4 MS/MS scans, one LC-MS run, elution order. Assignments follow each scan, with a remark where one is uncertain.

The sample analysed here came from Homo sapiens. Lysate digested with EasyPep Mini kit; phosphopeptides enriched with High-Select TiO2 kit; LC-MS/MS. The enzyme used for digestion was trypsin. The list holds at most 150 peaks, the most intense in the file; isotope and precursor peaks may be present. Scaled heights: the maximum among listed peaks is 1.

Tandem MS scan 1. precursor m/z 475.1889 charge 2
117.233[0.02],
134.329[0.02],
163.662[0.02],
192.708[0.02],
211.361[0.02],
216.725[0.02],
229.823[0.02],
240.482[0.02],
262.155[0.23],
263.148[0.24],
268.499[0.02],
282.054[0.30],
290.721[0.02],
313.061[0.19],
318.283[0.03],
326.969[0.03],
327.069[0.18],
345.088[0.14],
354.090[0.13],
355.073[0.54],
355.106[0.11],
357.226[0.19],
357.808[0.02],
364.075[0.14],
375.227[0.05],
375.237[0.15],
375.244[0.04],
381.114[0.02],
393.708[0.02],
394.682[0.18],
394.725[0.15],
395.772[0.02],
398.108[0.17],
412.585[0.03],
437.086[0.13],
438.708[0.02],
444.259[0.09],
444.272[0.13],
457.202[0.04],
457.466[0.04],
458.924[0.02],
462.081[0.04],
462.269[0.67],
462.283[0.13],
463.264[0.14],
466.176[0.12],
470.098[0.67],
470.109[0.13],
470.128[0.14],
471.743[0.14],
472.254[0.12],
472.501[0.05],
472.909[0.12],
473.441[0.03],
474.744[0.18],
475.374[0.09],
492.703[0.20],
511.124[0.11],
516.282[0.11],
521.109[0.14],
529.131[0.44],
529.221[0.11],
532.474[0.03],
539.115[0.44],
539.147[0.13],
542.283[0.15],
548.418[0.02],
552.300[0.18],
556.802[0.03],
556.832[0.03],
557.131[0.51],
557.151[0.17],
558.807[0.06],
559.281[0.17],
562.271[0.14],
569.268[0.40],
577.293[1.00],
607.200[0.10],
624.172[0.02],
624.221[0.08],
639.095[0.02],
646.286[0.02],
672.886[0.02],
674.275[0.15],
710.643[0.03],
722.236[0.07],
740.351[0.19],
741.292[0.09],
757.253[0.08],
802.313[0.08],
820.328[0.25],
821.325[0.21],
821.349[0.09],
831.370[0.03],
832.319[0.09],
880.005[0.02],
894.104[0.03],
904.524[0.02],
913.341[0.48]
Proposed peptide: EY[+79.9663]DSISR
Posterior probability: 99%
Marked peaks:
  577.293 y5
  462.269 y4
  470.098 b3-H2O
  355.073 b2-H2O
  557.131 b4-H2O
  820.328 y6
  262.155 y2
  821.325 y6+i
  357.226 y3-H2O
  559.281 y5-H2O
  375.237 y3
  345.088 a2
  444.259 y4-H2O
  757.253 b6-H2O
  802.313 y6-H2O

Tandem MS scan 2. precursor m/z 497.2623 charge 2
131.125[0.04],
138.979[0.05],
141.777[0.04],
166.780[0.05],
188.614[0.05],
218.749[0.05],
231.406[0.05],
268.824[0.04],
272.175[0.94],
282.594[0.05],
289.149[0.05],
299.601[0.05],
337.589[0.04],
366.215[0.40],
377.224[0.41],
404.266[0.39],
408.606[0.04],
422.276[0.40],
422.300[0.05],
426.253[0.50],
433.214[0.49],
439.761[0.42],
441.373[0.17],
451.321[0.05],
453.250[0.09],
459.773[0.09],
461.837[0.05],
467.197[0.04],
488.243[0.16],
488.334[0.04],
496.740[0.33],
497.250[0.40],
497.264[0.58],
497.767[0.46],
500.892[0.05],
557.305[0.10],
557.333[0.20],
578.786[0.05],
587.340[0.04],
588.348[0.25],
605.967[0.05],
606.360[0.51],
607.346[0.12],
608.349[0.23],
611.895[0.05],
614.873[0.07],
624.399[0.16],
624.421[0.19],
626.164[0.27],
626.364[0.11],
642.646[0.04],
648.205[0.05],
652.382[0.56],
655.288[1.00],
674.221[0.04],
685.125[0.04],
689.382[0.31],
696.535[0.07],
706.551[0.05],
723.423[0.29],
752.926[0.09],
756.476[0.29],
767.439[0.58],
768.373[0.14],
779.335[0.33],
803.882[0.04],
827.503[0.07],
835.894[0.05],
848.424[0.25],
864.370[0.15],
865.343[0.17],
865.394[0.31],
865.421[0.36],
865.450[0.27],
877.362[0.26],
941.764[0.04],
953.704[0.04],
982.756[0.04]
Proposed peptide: KPLTTT[+79.9663]PR
Posterior probability: 70%
Other possibilities: KPLT[+79.9663]TTPR (20%); KPLTT[+79.9663]TPR (5%)
Marked peaks (best match):
  655.288 y5
  272.175 y2
  767.439 y7-H3PO4
  497.264 precursor(2+)
  433.214 y7(2+)
  497.767 precursor(2+)+i
  422.276 b4-H2O
  865.421 y7
  768.373 y6
  557.305 y5-H3PO4

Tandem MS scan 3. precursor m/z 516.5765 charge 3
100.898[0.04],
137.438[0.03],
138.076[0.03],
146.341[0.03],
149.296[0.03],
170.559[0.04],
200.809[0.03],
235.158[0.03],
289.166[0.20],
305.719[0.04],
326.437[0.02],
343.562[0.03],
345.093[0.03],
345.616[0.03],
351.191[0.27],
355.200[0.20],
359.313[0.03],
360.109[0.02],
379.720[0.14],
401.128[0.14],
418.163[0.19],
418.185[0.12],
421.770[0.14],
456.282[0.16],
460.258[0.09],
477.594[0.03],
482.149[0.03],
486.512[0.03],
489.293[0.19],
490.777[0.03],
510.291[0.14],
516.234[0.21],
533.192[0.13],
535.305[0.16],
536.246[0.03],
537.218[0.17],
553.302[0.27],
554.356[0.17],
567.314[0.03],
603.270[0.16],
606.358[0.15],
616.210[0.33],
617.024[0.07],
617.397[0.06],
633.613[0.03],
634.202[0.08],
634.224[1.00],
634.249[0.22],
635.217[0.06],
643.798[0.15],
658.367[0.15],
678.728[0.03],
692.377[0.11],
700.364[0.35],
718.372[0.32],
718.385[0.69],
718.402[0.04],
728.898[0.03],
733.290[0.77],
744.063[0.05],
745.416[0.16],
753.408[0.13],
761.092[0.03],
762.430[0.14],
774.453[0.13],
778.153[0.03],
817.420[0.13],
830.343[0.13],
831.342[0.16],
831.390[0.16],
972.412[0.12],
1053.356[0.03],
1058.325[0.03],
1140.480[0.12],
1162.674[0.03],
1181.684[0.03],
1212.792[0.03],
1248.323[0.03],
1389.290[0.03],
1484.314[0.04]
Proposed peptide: YVKPTEPVTDY[+79.9663]R
Posterior probability: 65%
Marked peaks:
  634.224 y4
  733.290 y5
  700.364 b6-H2O
  616.210 y4-H2O
  718.372 b6
  401.128 y2-NH3
  830.343 y6
  1140.480 y9-NH3

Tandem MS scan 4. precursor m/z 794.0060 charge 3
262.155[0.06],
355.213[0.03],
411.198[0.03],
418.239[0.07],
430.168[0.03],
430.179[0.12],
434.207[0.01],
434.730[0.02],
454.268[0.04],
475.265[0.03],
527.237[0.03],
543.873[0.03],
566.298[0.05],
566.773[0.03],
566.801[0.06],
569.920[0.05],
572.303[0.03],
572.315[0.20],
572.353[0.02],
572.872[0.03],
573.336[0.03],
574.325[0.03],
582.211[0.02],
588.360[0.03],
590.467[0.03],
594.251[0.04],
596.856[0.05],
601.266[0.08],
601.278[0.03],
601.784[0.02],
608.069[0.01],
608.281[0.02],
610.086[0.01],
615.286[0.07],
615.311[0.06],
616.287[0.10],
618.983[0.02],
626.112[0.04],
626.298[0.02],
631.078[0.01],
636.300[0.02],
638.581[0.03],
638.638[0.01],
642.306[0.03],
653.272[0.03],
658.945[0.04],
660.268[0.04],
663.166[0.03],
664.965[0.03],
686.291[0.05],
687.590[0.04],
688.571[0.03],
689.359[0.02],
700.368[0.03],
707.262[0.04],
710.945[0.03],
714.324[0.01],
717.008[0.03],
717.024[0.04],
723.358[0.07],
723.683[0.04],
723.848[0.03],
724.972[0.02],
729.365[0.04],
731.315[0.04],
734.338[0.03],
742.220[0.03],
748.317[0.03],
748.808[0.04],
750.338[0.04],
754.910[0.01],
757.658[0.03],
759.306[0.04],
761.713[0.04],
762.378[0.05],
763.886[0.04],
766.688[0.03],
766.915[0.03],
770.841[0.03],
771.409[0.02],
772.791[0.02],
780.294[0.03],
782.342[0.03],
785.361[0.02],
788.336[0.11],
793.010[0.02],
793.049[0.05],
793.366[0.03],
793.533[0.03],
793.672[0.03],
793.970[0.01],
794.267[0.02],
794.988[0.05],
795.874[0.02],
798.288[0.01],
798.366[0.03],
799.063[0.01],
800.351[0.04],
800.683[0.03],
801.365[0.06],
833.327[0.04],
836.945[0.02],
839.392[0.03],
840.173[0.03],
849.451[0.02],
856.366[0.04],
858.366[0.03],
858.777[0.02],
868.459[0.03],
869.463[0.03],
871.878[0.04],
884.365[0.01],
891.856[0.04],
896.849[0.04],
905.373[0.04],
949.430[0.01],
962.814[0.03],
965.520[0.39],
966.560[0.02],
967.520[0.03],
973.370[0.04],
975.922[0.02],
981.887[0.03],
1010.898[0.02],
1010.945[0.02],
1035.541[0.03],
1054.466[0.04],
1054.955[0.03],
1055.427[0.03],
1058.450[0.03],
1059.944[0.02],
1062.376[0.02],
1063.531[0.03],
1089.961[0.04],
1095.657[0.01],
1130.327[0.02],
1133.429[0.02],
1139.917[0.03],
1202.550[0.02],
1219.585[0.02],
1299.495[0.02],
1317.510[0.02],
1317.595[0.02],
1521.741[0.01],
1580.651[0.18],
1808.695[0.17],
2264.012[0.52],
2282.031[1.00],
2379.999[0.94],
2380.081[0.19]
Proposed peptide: EHYPVSSPSS[+79.9663]PS[+79.9663]PPAQPGGVSR
Posterior probability: 65%
Other possibilities: EHYPVSSPS[+79.9663]SPS[+79.9663]PPAQPGGVSR (25%)
Marked peaks (best match):
  2379.999 precursor
  965.520 y10
  572.315 y6
  1580.651 y15
  1808.695 b16
  788.336 precursor-NH3(3+)
  615.286 y12(2+)
  418.239 y4
  566.801 y12-H3PO4(2+)+i
  262.155 y2
  566.298 y12-H3PO4(2+)
  1054.466 b21-H3PO4(2+)
  973.370 b18-NH3(2+)
  800.351 b7
  868.459 y9
  527.237 b10-H3PO4(2+)
  981.887 b18(2+)
  782.342 b7-H2O
  475.265 y5
  700.368 y7
  430.168 b3
  869.463 y9+i
  608.281 b5-H2O
  1010.945 b20-H3PO4(2+)
  771.409 y8
  1317.510 b12-H3PO4
  434.730 y9(2+)
  1059.944 b20(2+)
  1133.429 b10-H2O
  785.361 y16-H3PO4(2+)
  975.922 y19(2+)
  626.298 b5